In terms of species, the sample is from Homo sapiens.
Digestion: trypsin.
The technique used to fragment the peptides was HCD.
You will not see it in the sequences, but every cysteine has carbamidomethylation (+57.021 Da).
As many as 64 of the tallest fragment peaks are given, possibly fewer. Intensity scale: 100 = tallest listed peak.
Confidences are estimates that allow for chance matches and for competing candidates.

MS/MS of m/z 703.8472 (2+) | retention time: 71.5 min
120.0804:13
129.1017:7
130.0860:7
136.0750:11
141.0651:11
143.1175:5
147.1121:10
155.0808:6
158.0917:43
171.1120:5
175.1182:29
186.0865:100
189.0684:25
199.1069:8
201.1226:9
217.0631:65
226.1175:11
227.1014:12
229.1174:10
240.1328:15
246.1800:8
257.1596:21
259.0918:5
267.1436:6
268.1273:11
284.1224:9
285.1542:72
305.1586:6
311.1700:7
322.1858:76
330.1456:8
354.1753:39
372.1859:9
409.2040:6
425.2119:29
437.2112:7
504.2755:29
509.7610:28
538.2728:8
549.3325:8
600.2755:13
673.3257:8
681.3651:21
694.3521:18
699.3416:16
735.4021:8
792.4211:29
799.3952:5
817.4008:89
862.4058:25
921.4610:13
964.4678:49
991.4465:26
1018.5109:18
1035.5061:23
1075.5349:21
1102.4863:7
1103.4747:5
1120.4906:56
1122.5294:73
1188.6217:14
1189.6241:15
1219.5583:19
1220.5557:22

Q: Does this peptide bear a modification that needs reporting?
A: Yes, carbamylation on the N-terminus.

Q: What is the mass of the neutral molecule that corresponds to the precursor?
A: 1405.680 Da. Working: subtract the proton mass 1.00728 from the m/z, then multiply by 2.

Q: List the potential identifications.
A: {"[+43.0058]-AAVSAFPTDSLER": "secure, 99%"}

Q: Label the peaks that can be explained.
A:
175.1182 y1
504.2755 y4
817.4008 y7
409.2040 y7++
964.4678 y8
1035.5061 y9
1122.5294 y10
186.0865 b2
285.1542 b3
372.1859 b4
799.3952 y7-H2O
267.1436 b3-H2O
354.1753 b4-H2O
425.2119 b5-H2O
158.0917 a2
257.1596 a3
143.1175 internal AV-CO
171.1120 internal AV
199.1069 internal PT
201.1226 internal SL
120.0804 imm F

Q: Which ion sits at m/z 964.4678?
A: The peak at m/z 964.4678 is assigned to y8, which represents the last 8 residues (FPTDSLER), charge 1+.

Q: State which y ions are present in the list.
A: y1, y4, y7, y8, y9 and y10.

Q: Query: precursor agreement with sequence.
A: By calculation the m/z is 703.8492, which means an error of -2.8 ppm.